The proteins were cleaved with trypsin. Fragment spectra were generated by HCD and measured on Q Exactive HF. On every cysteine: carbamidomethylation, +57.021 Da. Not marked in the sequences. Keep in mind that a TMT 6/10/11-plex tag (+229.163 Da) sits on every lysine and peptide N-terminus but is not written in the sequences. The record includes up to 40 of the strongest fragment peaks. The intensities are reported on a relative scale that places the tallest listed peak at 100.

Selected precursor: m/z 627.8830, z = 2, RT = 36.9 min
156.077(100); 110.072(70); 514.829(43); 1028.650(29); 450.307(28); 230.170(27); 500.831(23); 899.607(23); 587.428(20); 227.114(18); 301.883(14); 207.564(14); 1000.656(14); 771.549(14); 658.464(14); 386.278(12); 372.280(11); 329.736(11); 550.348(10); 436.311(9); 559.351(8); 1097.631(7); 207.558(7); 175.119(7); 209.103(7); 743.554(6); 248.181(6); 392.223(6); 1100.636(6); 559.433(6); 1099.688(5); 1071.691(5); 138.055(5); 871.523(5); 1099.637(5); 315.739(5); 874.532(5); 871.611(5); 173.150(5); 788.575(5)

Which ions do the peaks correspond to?
- imm H, 110.072
- y1, 156.077
- y2-H2O, 209.103
- y2, 227.114
- tag ion, 230.170
- b4 2+, 450.307
- b5 2+, 514.829
- b6 2+, 550.348
- a1, 559.433
- b1, 587.428
- b2, 658.464
- a3, 743.554
- b3, 771.549
- a4, 871.611
- b4, 899.607
- a5, 1000.656
- b5, 1028.650
- a6, 1071.691
- b6, 1099.688

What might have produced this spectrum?
KALQEAH
How sure: 99%

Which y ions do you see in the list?
y1 and y2.

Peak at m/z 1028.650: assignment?
The ion observed at m/z 1028.650 is b5. It represents the first 5 residues (KALQE), charge 1+.

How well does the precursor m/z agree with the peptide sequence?
The calculated m/z comes out at 627.8822, for an error of +1.3 ppm.

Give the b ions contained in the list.
b1, b2, b3, b4, b5 and b6.